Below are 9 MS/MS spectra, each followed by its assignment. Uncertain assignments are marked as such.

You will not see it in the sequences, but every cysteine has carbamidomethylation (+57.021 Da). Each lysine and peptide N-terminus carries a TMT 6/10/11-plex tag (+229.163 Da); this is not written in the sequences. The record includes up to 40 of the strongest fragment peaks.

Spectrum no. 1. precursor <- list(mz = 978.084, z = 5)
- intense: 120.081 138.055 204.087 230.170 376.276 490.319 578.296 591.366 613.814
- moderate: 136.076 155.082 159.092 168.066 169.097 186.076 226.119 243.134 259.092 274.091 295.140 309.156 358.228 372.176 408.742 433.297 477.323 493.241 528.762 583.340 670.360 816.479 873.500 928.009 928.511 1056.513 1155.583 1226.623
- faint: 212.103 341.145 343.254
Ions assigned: no assignments
Leading candidate: no peptide assigned

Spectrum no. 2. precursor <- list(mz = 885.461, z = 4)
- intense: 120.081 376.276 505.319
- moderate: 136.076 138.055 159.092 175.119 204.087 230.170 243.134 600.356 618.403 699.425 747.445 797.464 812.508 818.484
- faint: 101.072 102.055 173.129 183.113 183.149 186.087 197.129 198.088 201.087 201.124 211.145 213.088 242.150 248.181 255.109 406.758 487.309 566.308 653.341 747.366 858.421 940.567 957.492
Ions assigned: no assignments
Leading candidate: no confident match

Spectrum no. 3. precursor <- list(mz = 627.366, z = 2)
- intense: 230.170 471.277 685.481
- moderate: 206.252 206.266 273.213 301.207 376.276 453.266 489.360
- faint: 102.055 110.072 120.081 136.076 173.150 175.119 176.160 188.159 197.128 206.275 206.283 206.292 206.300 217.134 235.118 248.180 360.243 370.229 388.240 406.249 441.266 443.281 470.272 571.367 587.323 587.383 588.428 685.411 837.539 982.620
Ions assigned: y1 +K at 376.276; y2 +L at 489.360; y3 +V at 588.428; y4 +P at 685.481; b1 +A at 301.207; b2 +S at 388.240; b2-H2O at 370.229; b3-H3PO4 at 471.277; a1 at 273.213; a2 at 360.243; PV internal at 197.128; cleaved tag at 230.170
Leading candidate: AST[Phospho]PVLK
Reliability: 98%

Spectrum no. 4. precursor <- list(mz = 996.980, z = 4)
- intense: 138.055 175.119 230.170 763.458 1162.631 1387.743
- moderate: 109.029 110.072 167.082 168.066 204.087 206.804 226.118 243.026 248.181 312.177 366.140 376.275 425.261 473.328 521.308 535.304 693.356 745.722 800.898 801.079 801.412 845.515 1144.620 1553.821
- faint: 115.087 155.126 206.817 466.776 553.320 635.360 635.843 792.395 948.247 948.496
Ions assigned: no assignments
Leading candidate: no confident match

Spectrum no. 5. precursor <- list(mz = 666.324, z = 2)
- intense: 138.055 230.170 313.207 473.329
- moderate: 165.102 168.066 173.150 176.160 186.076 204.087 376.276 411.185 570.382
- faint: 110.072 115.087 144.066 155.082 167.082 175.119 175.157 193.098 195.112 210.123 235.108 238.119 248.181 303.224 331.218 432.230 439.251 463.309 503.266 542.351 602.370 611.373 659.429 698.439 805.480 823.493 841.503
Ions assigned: y1 +K at 376.276; y2 +P at 473.329; b1 +T[Phospho] at 411.185; y3-H3PO4 at 542.351; y6-H3PO4 at 823.493; cleaved tag at 230.170
Leading candidate: T[Phospho]PPSS[Phospho]PK
Reliability: 90%
Not ruled out: T[Phospho]PPS[Phospho]SPK, 5%
The site of the modification is ambiguous.

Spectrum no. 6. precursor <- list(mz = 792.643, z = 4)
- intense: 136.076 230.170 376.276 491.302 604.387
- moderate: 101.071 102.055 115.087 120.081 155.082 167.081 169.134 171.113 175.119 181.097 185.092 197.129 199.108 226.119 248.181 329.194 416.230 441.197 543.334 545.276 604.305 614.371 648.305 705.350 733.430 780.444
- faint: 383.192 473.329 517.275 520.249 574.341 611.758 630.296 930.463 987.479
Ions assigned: no assignments
Leading candidate: no confident match

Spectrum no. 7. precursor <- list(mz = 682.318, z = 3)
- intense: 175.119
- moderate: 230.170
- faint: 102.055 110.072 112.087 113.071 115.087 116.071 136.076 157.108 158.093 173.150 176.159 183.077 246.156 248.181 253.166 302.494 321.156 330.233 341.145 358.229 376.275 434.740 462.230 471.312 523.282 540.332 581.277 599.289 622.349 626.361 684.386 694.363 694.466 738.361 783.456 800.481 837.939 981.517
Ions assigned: y1 +R at 175.119; y4 +TAD at 462.230; y5 +H at 599.289; y7++ +IR at 434.740; b1 +Q at 358.229; b2 +L at 471.312; y1-H2O at 157.108; y1-NH3 at 158.093; y5-H2O at 581.277; y6-NH3 at 738.361; b3-H3PO4 at 540.332; b5-H3PO4 at 684.386; b6-H3PO4 at 783.456; a1 at 330.233; Imm-E at 102.055; Imm-H at 110.072; Imm-R-NH3 at 112.087; cleaved tag at 230.170
Leading candidate: QLS[Phospho]SGVS[Phospho]EIRHTADR
Reliability: 80%
Not ruled out: QLSS[Phospho]GVS[Phospho]EIRHTADR, 15%
The site of the modification is ambiguous.

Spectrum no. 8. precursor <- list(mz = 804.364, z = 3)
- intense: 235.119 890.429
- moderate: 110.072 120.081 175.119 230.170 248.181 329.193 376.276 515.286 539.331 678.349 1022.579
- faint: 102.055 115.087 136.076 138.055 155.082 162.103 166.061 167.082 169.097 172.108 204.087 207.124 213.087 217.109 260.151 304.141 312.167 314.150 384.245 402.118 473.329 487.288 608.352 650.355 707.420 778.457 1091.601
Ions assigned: y1 +R at 175.119; y3 +PG at 329.193; y5 +PI at 539.331; b2 +PG at 384.245; b3 +M at 515.286; b4 +Y at 678.349; b6 +PD at 890.429; y3-NH3 at 312.167; y6-H3PO4 at 608.352; y7-H3PO4 at 707.420; y8-H3PO4 at 778.457; y10-H3PO4 at 1022.579; a3 at 487.288; a4 at 650.355; PG internal at 155.082; PH-CO internal at 207.124; PD internal at 213.087; PH internal at 235.119; PHS[Phospho] internal at 402.118; Imm-H at 110.072; Imm-F at 120.081; Imm-Y at 136.076; cleaved tag at 230.170
Leading candidate: PGMYPDPHS[Phospho]PFAVS[Phospho]PIPGR
Reliability: 99%

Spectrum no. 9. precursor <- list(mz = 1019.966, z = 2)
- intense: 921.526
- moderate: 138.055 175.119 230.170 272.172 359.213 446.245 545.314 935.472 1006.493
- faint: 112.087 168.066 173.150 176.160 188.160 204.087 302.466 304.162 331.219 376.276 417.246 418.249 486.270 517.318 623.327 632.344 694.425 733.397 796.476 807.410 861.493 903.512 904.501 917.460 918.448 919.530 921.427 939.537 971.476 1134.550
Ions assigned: y1 +R at 175.119; y2 +E at 304.162; y3 +L at 417.246; b1 +E at 359.213; b2 +S at 446.245; b3 +V at 545.314; b4 +S at 632.344; b5 +T at 733.397; b8 +ASD at 1006.493; b9 +Q at 1134.550; y4-H3PO4 at 486.270; y5-H3PO4 at 623.327; y7-H3PO4 at 807.410; y8-H3PO4 at 935.472; a1 at 331.219; a2 at 418.249; a3 at 517.318; Imm-R-NH3 at 112.087; cleaved tag at 230.170
Leading candidate: ESVSTASDQPSHS[Phospho]LER
Reliability: 95%

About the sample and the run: Origin (species): Homo sapiens. The study examines how estrogen signaling in breast cancer cells acts upstream and downstream of mTORC1 by comparing phosphoproteomes of cells treated with estrogen alone or with estrogen plus the mTOR inhibitor rapamycin. The samples were TMT-labelled and pooled, and each run holds all conditions mixed. Data were collected on Q Exactive.